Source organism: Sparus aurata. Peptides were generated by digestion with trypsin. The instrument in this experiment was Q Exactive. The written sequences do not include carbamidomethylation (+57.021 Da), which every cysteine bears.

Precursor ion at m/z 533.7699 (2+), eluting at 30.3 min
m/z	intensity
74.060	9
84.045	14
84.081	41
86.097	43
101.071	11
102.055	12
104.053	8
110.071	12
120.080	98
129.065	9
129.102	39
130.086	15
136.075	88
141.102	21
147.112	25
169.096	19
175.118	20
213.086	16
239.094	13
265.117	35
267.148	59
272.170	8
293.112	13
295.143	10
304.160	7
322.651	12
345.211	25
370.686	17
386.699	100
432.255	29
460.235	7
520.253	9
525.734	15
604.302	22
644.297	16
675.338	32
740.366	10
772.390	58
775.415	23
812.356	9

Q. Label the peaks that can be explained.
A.
imm E-H2O	84.045
imm K-NH3	84.081
AG-CO internal	101.071
imm E	102.055
imm F	120.080
AG internal	129.065
y1-H2O+	129.102
y1-NH3+	130.086
PA-CO internal	141.102
y1+	147.112
PA internal	169.096
a2+	267.148
b2+	295.143
y7++	386.699
y3+	432.255
y8++	460.235
b5+	520.253
y5+	604.302
y6+	675.338
y7+	772.390

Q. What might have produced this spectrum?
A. FFPAGDERK, high, 99%